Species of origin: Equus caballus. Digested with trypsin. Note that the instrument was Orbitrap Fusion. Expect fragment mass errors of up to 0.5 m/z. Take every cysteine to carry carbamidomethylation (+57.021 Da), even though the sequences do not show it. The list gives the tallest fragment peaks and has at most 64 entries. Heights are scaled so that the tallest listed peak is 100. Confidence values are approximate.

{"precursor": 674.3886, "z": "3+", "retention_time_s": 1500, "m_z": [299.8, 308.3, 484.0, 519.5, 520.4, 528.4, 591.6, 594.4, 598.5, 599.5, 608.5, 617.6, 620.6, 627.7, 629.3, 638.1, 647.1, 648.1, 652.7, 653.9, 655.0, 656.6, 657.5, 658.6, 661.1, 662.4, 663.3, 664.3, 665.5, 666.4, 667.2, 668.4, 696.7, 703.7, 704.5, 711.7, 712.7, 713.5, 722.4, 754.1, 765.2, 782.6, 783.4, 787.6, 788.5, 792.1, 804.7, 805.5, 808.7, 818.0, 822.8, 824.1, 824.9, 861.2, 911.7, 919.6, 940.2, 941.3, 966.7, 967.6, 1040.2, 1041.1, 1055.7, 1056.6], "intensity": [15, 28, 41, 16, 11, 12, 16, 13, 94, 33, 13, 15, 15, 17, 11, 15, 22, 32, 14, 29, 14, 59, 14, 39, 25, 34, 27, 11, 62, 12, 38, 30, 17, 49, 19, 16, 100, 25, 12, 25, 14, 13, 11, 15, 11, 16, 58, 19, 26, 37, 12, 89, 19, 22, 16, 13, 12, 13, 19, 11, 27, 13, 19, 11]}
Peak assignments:
- b13^2+ or b6, 712.7
- y5, 598.5
- y9^2+, 484.0
- b9, 1055.7
- y9, 966.7
- y11^2+, 591.6
- b11^2+, 620.6
- y7, 782.6
- b9^2+, 528.4
- b9 iso1, 1056.6
- y9 iso1, 967.6
Suggested sequence: KIQTQLQTNPSAIPVINR
Assignment confidence: high, 90%
Alternative assignments: nothing close
Mods: none
Formula: C88H153N27O27
Explained intensity: 22%
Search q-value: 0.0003
Protein: Aminopeptidase (LOC111767504, A0A3Q2KXH2)
Position in protein: 641-658
Order taken from the database: K1-Q7, T8-N9, P10-S11, A12-I13, P14-R18